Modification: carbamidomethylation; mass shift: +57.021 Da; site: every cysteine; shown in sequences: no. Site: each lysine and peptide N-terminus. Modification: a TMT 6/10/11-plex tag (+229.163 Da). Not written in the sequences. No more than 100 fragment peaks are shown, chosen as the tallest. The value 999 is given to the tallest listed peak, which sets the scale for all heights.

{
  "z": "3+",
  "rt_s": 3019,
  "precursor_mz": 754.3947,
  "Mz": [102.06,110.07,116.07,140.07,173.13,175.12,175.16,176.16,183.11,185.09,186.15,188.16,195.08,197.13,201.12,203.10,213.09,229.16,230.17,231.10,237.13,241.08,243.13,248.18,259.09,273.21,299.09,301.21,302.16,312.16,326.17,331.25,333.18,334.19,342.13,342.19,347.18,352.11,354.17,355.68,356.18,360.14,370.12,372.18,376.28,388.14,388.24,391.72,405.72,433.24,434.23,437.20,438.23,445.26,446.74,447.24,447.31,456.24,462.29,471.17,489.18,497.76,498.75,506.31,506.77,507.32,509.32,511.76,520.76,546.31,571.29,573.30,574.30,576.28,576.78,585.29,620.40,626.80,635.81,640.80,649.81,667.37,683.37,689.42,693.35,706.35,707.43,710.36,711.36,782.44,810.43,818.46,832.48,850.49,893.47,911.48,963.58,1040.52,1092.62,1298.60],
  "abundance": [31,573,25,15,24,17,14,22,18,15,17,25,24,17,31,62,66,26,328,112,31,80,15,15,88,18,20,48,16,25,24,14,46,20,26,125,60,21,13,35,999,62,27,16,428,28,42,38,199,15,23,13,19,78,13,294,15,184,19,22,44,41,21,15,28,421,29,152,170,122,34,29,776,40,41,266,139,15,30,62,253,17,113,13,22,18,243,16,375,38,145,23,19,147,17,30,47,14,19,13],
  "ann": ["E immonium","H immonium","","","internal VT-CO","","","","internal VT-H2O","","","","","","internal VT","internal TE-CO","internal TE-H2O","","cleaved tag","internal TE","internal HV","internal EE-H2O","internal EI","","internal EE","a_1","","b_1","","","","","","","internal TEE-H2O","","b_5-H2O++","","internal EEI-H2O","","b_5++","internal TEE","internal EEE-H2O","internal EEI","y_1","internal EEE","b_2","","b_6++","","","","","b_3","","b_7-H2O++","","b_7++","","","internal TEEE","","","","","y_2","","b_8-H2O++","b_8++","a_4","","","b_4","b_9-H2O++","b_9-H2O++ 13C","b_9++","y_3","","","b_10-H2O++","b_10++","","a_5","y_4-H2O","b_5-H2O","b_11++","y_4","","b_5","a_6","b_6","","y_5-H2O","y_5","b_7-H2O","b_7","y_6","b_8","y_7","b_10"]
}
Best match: ASGEHVTEEEIE[+14.0157]SLMK, 90%
PTMs: methylation on E12
Elemental formula: C91[13C]8H163N21[15N]2O34S
Mass error: -1.8 ppm
Intensity explained: 88%
Bond coverage: 15 of 15
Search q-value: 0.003
Protein match: Troponin C, skeletal muscle (Tnnc2, P20801)
Protein's organism: Mus musculus
Observed mass: 2260.162 Da

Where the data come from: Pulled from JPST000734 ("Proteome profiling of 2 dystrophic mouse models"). This one is from Mus musculus. Digestion protease: trypsin. Setup: Q Exactive, HCD.